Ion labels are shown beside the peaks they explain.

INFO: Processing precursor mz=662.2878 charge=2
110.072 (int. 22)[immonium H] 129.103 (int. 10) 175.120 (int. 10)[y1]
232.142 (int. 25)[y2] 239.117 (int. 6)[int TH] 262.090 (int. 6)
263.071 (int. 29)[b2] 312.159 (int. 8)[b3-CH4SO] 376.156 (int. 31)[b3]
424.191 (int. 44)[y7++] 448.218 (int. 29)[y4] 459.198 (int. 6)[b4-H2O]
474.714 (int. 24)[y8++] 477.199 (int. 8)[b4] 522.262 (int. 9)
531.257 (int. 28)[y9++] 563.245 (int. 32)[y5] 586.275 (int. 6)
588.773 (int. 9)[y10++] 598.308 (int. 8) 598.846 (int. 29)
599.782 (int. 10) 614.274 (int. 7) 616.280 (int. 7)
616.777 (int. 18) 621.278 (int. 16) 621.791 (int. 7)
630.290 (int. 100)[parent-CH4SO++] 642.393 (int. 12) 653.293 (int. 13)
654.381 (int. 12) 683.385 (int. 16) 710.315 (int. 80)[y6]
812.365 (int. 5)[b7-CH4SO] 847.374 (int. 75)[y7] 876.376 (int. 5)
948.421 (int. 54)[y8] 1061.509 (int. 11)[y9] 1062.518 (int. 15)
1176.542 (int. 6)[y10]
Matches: {"M(ox)DLTHFDSEGR": "near certain"}
Modified residues: oxidation on M1 | Calculated mass: 1322.5561 Da | Intensity explained: 76% | Backbone bonds with an ion: 9 of 10 | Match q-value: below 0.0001 | Taxon: Acididesulfobacillus acetoxydans | Neutral mass: 1322.561 Da

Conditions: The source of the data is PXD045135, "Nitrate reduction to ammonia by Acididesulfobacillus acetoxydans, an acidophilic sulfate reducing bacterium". The biological source of the sample is Acididesulfobacillus acetoxydans. The digest was prepared with trypsin. Spectra were recorded on Orbitrap Exploris 480 using HCD fragmentation.